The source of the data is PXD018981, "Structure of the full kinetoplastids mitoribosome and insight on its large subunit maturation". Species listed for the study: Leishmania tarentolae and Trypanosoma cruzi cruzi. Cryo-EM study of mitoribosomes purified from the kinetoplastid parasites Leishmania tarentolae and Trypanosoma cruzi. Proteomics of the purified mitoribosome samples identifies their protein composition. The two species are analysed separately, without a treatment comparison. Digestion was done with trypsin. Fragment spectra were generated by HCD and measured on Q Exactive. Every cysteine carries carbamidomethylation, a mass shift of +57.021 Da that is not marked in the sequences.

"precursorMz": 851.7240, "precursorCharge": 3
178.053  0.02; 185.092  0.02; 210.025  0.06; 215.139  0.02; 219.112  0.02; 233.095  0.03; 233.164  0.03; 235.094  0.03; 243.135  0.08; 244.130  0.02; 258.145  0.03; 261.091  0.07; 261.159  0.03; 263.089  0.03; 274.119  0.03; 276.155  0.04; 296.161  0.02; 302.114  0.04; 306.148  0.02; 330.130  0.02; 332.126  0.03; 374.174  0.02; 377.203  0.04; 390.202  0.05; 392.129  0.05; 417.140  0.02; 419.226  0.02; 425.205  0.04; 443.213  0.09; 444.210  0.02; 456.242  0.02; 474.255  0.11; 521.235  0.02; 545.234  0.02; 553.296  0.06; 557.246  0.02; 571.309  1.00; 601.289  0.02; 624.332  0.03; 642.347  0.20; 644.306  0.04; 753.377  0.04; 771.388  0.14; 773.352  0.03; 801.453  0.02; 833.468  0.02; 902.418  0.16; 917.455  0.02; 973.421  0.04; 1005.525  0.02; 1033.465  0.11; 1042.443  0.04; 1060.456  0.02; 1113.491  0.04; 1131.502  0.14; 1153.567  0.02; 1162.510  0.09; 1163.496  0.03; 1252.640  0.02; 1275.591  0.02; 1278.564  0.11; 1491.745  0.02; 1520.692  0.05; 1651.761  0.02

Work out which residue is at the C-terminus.
Lysine, i.e. K.

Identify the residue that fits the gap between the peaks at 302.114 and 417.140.
Observed 115.026, residue mass 115.027, matched to aspartate (D).

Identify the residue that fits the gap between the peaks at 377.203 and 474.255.
The difference is 97.052, which corresponds to proline (P), residue mass 97.053.

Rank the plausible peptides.
DWDKVEEASAFLEMMEAPPTEK
Conf.: 99%

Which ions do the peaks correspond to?
y5 = 571.309, y6 = 642.347, y7 = 771.388, b10 = 1131.502, y4 = 474.255, y9 = 1033.465, b11 = 1278.564, y10 = 1162.510, internal-LE = 243.135, internal-EM = 261.091, y5-H2O = 553.296, internal-FLE = 390.202, b13 = 1520.692, internal-EMM = 392.129, b10-H2O = 1113.491, internal-PPTE = 425.205, b5 = 644.306, b8 = 973.421, y3 = 377.203, y7-H2O = 753.377, b9-H2O = 1042.443, b2 = 302.114, y2 = 276.155, internal-MM = 263.089, b6 = 773.352, internal-FL = 261.159, internal-EM-CO = 233.095, internal-MEA = 332.126, a2 = 274.119, internal-MM-CO = 235.094, internal-FL-CO = 233.164, y6-H2O = 624.332, y2-H2O = 258.145, b9 = 1060.456, y4-H2O = 456.242, b10-H2O++ = 557.246, internal-DK = 244.130, y11 = 1275.591, internal-LEM = 374.174, internal-AF = 219.112, internal-PPT = 296.161, b4 = 545.234, internal-EEA = 330.130, b3 = 417.140, internal-SAFL = 419.226, internal-LE-CO = 215.139

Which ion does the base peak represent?
At m/z 571.309 the ion is y5, which denotes the last 5 residues (PPTEK), charge 1+.